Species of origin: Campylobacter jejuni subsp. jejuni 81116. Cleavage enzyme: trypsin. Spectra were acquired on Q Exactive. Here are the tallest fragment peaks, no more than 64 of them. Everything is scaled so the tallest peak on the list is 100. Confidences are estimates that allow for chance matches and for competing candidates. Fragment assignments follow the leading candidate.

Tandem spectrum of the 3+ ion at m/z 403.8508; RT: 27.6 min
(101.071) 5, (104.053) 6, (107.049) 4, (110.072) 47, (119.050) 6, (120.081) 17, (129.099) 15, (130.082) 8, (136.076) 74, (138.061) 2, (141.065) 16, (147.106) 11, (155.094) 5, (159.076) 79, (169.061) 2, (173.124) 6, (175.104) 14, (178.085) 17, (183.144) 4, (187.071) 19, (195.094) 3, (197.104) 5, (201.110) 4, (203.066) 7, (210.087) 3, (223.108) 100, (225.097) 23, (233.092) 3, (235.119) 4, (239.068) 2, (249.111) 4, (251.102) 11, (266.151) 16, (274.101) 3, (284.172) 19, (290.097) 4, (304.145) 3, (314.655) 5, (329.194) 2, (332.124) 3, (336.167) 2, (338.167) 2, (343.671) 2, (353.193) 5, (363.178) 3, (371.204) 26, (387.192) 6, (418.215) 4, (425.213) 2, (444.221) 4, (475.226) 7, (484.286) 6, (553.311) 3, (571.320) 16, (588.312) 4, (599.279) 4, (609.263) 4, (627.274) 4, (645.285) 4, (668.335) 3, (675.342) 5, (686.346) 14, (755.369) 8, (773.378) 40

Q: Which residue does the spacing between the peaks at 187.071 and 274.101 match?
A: The residue matching the gap of 87.030 is serine (S), residue mass 87.032.

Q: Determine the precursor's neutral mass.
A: By the relation M = (m/z − 1.00728) × 3, M is 1208.531 Da.

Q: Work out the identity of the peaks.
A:
  284.172 y2 +HK
  371.204 y3 +S
  484.286 y4 +L
  571.320 y5 +S
  686.346 y6 +D
  773.378 y7 +S
  387.192 y7 2+
  187.071 b2 +DA
  274.101 b3 +S
  353.193 y3-H2O
  553.311 y5-H2O
  668.335 y6-H2O
  755.369 y7-H2O
  169.061 b2-H2O
  159.076 a2
  197.104 int(SH-CO)
  203.066 int(SD)
  223.108 int(SY-CO)
  225.097 int(SH)
  233.092 int(SY-H2O)
  251.102 int(SY)
  290.097 int(SDS)
  425.213 int(SLSH)
  110.072 Imm-H
  136.076 Imm-Y

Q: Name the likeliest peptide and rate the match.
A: DASYSDSLSHK
How sure: 0.99

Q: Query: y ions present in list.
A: y2, y3, y4, y5, y6 and y7.